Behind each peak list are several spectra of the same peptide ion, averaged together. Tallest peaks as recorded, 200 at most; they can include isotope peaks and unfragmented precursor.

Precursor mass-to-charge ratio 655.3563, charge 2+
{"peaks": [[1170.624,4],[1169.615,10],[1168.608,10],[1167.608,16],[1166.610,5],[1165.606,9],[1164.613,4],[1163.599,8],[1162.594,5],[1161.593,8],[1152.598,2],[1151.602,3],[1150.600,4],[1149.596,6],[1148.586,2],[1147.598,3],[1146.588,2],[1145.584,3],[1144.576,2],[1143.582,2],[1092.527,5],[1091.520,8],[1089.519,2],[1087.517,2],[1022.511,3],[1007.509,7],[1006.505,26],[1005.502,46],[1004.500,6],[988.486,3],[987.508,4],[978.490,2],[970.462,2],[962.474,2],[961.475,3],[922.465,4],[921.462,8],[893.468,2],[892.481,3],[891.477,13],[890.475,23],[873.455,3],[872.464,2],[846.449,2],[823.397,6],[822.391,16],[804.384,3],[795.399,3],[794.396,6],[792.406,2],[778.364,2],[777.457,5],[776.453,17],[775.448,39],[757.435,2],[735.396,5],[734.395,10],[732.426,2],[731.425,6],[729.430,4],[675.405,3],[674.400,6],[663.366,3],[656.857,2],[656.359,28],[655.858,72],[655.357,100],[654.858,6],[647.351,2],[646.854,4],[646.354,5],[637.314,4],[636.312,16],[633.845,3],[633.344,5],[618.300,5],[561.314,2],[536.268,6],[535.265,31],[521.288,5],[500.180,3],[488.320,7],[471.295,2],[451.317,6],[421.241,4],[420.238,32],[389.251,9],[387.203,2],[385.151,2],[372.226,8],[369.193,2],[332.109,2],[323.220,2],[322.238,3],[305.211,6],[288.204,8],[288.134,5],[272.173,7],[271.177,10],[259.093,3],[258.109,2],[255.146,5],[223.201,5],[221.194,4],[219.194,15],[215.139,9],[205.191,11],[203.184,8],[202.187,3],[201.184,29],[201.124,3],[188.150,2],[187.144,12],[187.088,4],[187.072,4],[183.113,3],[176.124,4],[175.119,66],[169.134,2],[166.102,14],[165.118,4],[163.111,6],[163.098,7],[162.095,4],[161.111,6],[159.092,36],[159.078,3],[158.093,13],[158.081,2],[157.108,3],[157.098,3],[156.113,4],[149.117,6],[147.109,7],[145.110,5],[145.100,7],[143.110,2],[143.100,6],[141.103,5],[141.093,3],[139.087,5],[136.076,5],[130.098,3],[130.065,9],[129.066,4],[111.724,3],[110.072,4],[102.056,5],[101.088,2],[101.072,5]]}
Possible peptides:
* (+304.21)-DDTWVTLR, probability 99%
Molecular formula: C51[13C]7H92N15[15N]O18 | Calculated monoisotopic mass: 1308.6981 Da | Intensity explained: 56% | Backbone bonds with an ion: 7 of 7 | From protein: Protein YgiW (ygiW, P0ADU5) | Position in protein: 57-64 | Protein's organism: Escherichia coli | Stretches of unproven order: none
Fragment assignments: 157.11 -> y1-H2O; 158.09 -> y1-NH3; 159.09 -> Imm-W; 175.12 -> y1; 176.12 -> y1 iso1; 183.11 -> int. VT-H2O; 187.14 -> int. TL-CO; 188.15 -> int. TL-CO iso1; 201.12 -> int. VT; 215.14 -> int. TL; 271.18 -> y2-NH3; 288.13 -> int. TW; 288.20 -> y2; 305.21 -> whole tag; 369.19 -> int. TWV-H2O; 372.23 -> y3-NH3; 387.20 -> int. TWV; 389.25 -> y3; 420.24 -> b1; 421.24 -> b1 iso1; 471.30 -> y4-NH3; 488.32 -> y4; 535.27 -> b2; 536.27 -> b2 iso1; 618.30 -> b3-H2O; 636.31 -> b3; 637.31 -> b3 iso1; 646.35 -> precursor-H2O^2+; 646.85 -> precursor-H2O^2+ iso1; 647.35 -> precursor-H2O^2+ iso2; 655.36 -> precursor^2+; 655.86 -> precursor^2+ iso1; 656.36 -> precursor^2+ iso2; 656.86 -> precursor^2+ iso3; 674.40 -> y5; 675.41 -> y5 iso1; 757.44 -> y6-H2O; 775.45 -> y6; 776.45 -> y6 iso1; 777.46 -> y6 iso2; 794.40 -> a4; 795.40 -> a4 iso1; 804.38 -> b4-H2O; 822.39 -> b4; 823.40 -> b4 iso1; 872.46 -> y7-H2O; 873.46 -> y7-NH3; 890.48 -> y7; 891.48 -> y7 iso1; 892.48 -> y7 iso2; 893.47 -> a5; 921.46 -> b5; 922.47 -> b5 iso1; 1004.50 -> b6-H2O; 1022.51 -> b6

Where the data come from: The sample originates from Escherichia coli. Fragmentation type: HCD.